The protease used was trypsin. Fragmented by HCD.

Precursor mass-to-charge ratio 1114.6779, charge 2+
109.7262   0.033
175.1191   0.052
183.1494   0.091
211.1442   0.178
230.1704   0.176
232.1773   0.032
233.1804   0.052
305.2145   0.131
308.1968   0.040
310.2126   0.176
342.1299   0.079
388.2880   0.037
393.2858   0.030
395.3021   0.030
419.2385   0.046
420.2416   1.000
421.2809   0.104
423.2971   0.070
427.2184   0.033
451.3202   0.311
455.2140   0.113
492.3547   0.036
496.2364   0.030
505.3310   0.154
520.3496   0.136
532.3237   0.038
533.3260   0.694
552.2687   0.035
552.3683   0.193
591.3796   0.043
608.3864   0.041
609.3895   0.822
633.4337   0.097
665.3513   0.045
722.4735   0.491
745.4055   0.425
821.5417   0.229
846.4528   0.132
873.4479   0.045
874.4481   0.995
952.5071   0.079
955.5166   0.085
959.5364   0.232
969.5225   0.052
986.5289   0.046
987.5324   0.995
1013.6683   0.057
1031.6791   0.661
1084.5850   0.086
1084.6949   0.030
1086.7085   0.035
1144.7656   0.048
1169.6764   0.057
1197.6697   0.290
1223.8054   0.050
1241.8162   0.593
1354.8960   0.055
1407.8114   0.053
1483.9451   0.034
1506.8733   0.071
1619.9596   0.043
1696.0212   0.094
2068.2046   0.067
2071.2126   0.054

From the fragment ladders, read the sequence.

The precursor m/z of 1114.6779 at charge 2+ translates to a neutral mass of 2227.341 Da.

For the y series, read from the C-terminus and start from water plus a proton (19.018):
y1 451.3202: +432.3024 = K(+304.21)
y2 552.3683: +101.0481 = T
y3 609.3895: +57.0212 = G
y4 722.4735: +113.0840 = L/I
y5 821.5417: +99.0682 = V
y7 1031.6791: +210.1374 = a gap that fits L/I + P (order open)
y8 1144.7656: +113.0865 = L/I
y9 1241.8162: +97.0506 = P
y10 1354.8960: +113.0798 = L/I
y11 1483.9451: +129.0491 = E
y13 1696.0212: +212.0761 = a gap that fits D + P (order open)
Interval from the last y ion to the full peptide (MH+): 532.33 = a gap that fits D + L/I, or E + V, after taking off the terminal +304.21 (order open)

In the b series, reading runs from the N-terminus and begins at a proton (1.007):
b1 420.2416: +419.2343 = D with the terminal +304.21
b2 533.3260: +113.0844 = L/I
b4 745.4055: +212.0795 = a gap that fits D + P (order open)
b5 874.4481: +129.0426 = E
b6 987.5324: +113.0843 = L/I
b7 1084.5850: +97.0526 = P
b8 1197.6697: +113.0847 = L/I
b10 1407.8114: +210.1417 = a gap that fits L/I + P (order open)
b11 1506.8733: +99.0619 = V
b12 1619.9596: +113.0863 = L/I
Last b -> MH+ - H2O (whole peptide): 590.38 = a gap, left open

From these steps alone: [TMTpro]-DL(212.0795 Da)ELPL(210.1417 Da)VLGTK[TMTpro]. Leu and Ile weigh the same, so both are written L.

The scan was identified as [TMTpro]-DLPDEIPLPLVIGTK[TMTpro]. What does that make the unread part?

- PD: calculated 212.080, observed 212.0795
- PL: calculated 210.137, observed 210.1417
Total: 2227.332 Da calculated, 2227.341 Da from the precursor.

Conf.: 99%
Peak annotations: y1 (451.3202), y2 (552.3683), y3 (609.3895), y4 (722.4735), y5 (821.5417), y7 (1031.6791), y8 (1144.7656), y9 (1241.8162), y10 (1354.8960), y11 (1483.9451), y13 (1696.0212), b1 (420.2416), b2 (533.3260), b4 (745.4055), b5 (874.4481), b6 (987.5324), b7 (1084.5850), b8 (1197.6697), b10 (1407.8114), b11 (1506.8733), b12 (1619.9596), y3-18 (591.3796), y7-18 (1013.6683), y9-18 (1223.8054), b6-18 (969.5225), a2 (505.3310), a5 (846.4528), a6 (959.5364), a8 (1169.6764), int(LP-28) (183.1494), int(LP) (211.1442), int(PLP) (308.1968), int(PLV) (310.2126), int(PDE) (342.1299), int(IPLP) (421.2809), int(LPLV) (423.2971), int(LPDE) (455.2140), int(PLPLV) (520.3496), int(PDEIP) (552.2687), int(PLPLVI) (633.4337), int(PDEIPL) (665.3513), whole tag (305.2145)